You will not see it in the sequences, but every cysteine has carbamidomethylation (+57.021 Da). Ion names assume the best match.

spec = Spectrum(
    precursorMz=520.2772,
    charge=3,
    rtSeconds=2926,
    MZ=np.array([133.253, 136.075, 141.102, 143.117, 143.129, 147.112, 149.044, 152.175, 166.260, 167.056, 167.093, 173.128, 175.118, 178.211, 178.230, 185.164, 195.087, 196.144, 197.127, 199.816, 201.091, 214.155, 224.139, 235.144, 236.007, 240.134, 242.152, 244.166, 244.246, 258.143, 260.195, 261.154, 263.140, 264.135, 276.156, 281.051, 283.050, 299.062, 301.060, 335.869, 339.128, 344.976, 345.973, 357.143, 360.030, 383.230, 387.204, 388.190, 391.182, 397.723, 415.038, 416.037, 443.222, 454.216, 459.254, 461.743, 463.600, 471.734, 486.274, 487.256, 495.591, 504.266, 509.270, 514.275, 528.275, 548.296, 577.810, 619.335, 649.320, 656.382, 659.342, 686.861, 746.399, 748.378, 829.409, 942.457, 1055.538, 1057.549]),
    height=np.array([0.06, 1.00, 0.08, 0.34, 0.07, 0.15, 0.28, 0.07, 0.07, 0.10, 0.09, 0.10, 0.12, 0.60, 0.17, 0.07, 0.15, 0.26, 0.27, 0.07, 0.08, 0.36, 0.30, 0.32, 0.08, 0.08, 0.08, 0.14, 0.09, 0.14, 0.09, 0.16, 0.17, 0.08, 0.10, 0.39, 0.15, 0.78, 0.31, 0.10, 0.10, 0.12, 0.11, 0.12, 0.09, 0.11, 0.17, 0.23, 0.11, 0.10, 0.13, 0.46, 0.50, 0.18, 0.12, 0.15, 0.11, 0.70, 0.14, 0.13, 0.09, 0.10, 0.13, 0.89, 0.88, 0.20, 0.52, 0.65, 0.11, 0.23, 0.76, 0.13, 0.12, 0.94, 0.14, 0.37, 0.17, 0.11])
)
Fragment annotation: 175.118 y1, 548.296 y3, 619.335 y4, 748.378 y5, 443.222 y6 2+, 942.457 y7, 471.734 y7 2+, 1055.538 y8, 528.275 y8 2+, 577.810 y9 2+, 659.342 y10 2+, 242.152 b2, 224.139 b2-H2O, 387.204 b3-H2O, 388.190 b3-NH3, 486.274 b4-H2O, 487.256 b4-NH3, 656.382 b6-H2O, 461.743 b8-H2O 2+, 214.155 a2, 514.275 precursor-H2O 3+, 167.093 int(GH-CO), 195.087 int(GH), 235.144 int(YV-CO), 263.140 int(YV), 136.075 immonium Y
Candidate: QLYVLGHEAMK(gg)R
P(correct): 99%
Intensity explained: 55%
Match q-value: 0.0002
Measured neutral mass: 1557.810 Da
Order not fixed by the main ion series: Q1-L2, M10-K11

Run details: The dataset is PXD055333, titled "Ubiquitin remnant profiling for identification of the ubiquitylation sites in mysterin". The specimen is from Homo sapiens. Sample conditions: strain: HEK293T; material: cells; genotype: mysterin RING finger and RZ finger mutant (H4014N/H4509A) overexpression; extract: K-ε-GG ubiquitin remnant peptide enrichment. Protease: trypsin. These are HCD spectra acquired on Orbitrap Fusion Lumos.